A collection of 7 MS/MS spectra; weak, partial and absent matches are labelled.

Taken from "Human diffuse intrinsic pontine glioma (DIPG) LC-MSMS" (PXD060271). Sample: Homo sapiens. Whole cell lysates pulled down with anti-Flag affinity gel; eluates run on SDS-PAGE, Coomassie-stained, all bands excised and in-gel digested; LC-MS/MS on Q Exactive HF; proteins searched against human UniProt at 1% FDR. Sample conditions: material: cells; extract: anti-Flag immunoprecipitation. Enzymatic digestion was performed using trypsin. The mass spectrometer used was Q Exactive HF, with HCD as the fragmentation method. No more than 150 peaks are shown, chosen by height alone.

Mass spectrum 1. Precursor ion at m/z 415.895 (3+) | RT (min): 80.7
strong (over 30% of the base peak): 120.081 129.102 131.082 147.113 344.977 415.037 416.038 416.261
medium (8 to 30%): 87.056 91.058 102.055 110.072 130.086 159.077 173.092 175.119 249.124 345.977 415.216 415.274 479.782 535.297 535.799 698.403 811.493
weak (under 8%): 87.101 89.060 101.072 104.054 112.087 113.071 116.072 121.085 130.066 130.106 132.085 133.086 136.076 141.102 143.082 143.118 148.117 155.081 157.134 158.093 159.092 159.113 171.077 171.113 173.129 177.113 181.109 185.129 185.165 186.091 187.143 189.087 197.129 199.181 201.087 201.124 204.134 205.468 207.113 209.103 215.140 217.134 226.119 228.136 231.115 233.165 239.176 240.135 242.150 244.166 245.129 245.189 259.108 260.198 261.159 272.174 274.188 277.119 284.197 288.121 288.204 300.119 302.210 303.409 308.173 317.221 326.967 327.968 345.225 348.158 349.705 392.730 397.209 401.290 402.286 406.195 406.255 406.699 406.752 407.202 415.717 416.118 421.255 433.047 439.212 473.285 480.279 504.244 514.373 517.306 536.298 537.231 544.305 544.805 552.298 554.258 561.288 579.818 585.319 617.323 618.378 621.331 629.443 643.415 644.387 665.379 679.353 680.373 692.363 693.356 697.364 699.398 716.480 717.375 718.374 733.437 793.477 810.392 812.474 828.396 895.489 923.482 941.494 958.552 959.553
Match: no reliable match

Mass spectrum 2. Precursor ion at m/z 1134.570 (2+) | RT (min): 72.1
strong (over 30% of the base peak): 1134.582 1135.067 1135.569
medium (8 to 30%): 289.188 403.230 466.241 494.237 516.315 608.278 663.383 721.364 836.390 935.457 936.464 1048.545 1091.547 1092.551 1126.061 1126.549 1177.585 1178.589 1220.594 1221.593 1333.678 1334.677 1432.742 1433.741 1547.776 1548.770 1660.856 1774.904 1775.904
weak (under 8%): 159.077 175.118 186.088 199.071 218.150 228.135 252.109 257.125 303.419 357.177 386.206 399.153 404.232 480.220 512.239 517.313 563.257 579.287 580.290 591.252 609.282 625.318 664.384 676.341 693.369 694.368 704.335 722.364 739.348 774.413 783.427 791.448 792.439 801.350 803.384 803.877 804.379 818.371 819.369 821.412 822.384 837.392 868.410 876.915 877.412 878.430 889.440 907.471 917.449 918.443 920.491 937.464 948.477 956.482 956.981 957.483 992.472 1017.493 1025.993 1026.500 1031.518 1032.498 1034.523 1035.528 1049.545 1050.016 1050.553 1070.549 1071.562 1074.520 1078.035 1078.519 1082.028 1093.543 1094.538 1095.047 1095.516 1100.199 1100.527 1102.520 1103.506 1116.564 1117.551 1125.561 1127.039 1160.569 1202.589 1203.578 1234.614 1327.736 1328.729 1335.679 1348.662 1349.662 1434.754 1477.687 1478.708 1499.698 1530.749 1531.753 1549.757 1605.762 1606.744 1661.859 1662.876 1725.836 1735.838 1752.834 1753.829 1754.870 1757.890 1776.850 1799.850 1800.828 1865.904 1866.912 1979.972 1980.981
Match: GAHVDARNGRGETALSAAC[Carbamidomethyl]GAAR
Confidence: toss-up
Peak identities:
* 175.118 = y1
* 480.220 = b5
* 580.290 = y12-H2O^2+
* 803.384 = b8-H2O
* 821.412 = b8
* 878.430 = b9
* 1017.493 = b10-NH3
* 1031.518 = y11-NH3
* 1034.523 = b10
* 1035.528 = b10 isotope
* 1048.545 = y11
* 1049.545 = y11 isotope
* 1050.553 = y11 2nd isotope
* 1070.549 = y21^2+
* 1074.520 = b11-NH3
* 1091.547 = b11
* 1092.551 = b11 isotope
* 1125.561 = precursor-H2O^2+
* 1126.061 = precursor-NH3^2+
* 1177.585 = y12
* 1178.589 = y12 isotope
* 1202.589 = b12-H2O
* 1203.578 = b12-NH3
* 1220.594 = b12
* 1221.593 = b12 isotope
* 1234.614 = y13

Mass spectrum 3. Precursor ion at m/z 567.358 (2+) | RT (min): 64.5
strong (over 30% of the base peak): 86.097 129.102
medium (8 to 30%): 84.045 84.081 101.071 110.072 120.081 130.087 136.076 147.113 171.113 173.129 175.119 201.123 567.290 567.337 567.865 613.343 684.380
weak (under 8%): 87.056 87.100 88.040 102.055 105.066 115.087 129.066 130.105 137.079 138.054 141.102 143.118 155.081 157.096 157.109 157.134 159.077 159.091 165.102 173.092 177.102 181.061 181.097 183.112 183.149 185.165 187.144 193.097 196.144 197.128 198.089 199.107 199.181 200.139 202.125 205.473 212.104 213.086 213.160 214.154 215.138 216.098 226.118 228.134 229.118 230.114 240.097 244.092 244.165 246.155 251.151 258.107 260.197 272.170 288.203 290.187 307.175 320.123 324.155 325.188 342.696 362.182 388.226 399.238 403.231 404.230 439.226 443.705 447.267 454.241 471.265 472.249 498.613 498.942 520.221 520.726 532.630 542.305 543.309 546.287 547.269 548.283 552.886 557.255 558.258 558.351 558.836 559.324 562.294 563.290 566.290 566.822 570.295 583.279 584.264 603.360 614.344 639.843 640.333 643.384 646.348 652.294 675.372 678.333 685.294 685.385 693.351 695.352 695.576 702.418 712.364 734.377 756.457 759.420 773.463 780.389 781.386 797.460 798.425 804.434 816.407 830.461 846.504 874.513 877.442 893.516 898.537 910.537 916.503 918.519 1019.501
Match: RLLGYVATLK
Confidence: toss-up
Peak identities:
* 84.081 = K-NH3 immonium
* 86.097 = L/I immonium
* 87.100 = L/I immonium isotope
* 129.102 = y1-H2O
* 130.087 = y1-NH3
* 130.105 = y1-H2O isotope
* 136.076 = Y immonium
* 137.079 = Y immonium isotope
* 147.113 = y1
* 260.197 = y2
* 558.351 = precursor-H2O^2+
* 558.836 = precursor-NH3^2+
* 603.360 = b5
* 773.463 = b7
* 846.504 = y8-H2O
* 874.513 = b8

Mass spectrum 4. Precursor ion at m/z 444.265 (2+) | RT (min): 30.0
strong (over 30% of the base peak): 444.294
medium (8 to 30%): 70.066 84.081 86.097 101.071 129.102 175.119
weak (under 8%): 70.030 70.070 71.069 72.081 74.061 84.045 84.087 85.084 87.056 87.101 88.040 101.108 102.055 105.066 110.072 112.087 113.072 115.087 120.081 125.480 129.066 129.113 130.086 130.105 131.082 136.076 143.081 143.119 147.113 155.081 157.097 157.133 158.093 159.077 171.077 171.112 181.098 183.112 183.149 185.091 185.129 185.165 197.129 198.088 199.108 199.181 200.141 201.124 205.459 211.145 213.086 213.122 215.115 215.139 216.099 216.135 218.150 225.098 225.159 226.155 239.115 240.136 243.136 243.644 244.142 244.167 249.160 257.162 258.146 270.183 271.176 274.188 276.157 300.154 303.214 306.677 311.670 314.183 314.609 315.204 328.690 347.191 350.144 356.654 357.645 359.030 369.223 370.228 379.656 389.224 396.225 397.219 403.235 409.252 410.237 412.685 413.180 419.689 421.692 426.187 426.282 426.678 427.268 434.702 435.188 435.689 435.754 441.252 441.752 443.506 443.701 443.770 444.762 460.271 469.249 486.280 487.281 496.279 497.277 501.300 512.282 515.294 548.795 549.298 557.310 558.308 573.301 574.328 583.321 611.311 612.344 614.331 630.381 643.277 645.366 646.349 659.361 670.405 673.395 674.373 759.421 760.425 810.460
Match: KEAVLAEK
Confidence: long shot
Peak identities:
* 72.081 = V immonium
* 84.045 = E-H2O immonium
* 84.081 = K-NH3 immonium
* 85.084 = K-NH3 immonium isotope
* 86.097 = L/I immonium
* 87.101 = L/I immonium isotope
* 101.108 = a1
* 102.055 = E immonium
* 129.102 = y1-H2O
* 130.086 = y1-NH3
* 130.105 = y1-H2O isotope
* 147.113 = y1
* 240.136 = b2-H2O
* 258.146 = b2
* 276.157 = y2
* 347.191 = y3
* 410.237 = b4-H2O
* 435.754 = precursor-NH3^2+
* 460.271 = y4
* 630.381 = y6
* 759.421 = y7
* 760.425 = y7 isotope

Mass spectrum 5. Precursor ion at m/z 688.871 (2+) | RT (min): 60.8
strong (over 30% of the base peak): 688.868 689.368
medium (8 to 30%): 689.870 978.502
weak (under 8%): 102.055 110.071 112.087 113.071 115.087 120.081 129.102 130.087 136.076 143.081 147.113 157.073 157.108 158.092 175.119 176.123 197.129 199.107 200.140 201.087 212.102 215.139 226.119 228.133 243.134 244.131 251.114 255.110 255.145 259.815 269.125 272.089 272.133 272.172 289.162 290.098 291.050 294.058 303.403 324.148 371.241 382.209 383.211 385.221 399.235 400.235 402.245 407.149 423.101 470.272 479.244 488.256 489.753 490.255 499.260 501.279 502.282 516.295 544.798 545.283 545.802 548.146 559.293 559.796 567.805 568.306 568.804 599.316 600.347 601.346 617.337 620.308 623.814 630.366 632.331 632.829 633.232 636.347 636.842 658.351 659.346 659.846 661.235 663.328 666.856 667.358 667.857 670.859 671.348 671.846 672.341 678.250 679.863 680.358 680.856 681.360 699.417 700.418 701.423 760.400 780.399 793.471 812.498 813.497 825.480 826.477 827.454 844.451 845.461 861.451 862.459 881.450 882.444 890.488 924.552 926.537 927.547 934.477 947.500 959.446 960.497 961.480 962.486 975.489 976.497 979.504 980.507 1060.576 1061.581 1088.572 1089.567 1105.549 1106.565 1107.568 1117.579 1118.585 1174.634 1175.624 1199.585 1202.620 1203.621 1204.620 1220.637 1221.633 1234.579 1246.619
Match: no reliable match

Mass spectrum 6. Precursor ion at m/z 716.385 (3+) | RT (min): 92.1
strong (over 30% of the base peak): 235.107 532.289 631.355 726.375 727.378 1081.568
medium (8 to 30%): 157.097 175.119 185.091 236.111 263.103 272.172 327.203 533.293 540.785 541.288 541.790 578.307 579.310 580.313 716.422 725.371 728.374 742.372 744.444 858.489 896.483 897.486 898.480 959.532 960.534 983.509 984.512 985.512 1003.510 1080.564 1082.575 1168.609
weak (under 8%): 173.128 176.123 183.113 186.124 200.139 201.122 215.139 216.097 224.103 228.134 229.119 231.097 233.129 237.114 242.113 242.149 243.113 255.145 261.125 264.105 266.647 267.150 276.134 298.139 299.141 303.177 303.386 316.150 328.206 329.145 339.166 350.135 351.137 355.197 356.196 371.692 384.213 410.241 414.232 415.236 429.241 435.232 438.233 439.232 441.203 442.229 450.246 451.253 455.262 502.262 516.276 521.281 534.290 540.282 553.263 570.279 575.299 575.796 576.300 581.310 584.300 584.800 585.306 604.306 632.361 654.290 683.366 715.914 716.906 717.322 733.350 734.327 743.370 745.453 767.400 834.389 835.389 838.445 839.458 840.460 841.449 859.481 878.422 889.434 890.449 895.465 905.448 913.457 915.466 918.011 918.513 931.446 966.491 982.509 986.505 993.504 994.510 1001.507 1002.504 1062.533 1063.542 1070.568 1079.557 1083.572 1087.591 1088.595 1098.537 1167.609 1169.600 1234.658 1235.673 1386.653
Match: unassigned

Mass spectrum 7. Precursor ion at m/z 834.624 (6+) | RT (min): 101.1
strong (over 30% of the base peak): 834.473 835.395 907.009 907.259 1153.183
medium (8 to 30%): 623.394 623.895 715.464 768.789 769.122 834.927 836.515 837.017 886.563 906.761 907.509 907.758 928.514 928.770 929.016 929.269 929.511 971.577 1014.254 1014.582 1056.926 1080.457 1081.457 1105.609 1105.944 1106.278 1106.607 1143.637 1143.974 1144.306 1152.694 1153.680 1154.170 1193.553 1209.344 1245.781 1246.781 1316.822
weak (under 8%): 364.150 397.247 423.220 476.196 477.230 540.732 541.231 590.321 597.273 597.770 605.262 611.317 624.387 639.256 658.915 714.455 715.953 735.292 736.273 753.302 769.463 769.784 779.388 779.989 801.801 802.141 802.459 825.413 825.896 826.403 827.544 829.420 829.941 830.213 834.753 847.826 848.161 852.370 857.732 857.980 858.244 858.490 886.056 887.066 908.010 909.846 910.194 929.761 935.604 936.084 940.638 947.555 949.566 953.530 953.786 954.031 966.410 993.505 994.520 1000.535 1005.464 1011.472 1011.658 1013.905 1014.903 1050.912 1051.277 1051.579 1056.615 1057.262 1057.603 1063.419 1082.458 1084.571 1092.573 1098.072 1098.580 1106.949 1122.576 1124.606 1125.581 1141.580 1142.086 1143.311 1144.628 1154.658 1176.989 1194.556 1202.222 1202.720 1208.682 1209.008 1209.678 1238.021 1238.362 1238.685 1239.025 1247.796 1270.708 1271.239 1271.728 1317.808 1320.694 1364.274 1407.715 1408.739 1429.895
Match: unassigned